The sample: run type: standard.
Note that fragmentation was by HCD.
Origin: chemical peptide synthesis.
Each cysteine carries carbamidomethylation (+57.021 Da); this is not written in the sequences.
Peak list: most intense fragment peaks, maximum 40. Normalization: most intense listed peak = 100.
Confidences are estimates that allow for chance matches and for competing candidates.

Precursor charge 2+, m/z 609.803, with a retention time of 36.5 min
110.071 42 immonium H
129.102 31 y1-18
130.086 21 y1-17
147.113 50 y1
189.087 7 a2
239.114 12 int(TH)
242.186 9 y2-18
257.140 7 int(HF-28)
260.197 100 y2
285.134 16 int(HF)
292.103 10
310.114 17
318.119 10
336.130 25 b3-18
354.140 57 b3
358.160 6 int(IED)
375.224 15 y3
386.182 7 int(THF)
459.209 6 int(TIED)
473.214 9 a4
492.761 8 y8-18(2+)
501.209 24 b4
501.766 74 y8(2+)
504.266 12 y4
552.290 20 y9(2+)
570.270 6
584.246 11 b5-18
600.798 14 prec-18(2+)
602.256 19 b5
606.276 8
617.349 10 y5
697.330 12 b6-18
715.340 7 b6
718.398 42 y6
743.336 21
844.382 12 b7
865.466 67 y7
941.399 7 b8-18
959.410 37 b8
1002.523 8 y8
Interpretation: DTHFTIEDLK, 0.99
Mods: none | Elemental formula: C54H83N13O19 | Intensity explained: 92% | Observed mass: 1217.591 Da